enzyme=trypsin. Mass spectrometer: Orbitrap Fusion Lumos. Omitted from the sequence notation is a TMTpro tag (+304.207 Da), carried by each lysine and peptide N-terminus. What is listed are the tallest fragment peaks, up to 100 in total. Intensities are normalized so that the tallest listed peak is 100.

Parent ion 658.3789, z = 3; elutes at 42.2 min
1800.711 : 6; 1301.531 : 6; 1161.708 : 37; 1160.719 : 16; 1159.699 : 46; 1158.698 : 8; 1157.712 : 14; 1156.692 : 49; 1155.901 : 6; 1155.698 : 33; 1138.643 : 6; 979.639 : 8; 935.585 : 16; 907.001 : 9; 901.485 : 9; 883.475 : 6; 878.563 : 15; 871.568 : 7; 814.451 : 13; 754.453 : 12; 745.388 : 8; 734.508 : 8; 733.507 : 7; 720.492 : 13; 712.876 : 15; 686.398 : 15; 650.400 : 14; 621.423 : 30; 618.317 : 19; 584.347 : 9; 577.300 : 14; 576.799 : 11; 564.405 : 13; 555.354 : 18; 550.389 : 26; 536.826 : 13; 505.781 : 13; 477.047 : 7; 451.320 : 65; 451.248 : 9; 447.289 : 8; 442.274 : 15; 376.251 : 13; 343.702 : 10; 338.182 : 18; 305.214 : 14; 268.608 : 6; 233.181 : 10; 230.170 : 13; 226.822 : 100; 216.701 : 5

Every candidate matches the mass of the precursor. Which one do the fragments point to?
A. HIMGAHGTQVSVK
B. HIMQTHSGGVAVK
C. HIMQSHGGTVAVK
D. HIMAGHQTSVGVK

HIMQSHGGTVAVK, candidate C. Matched b and y ion counts: 7 for A, 9 for B, 15 for C and 7 for D.

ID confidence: 99%
Ion assignments: 305.214 is whole tag; 343.702 is b3++; 442.274 is b1; 451.248 is b5++; 451.320 is y1; 536.826 is y8++; 550.389 is y2; 555.354 is b2; 576.799 is b8++; 577.300 is b8++ 13C; 618.317 is b9-H2O++; 621.423 is y3; 686.398 is b3; 720.492 is y4; 814.451 is b4; 878.563 is y6; 883.475 is b5-H2O; 901.485 is b5; 935.585 is y7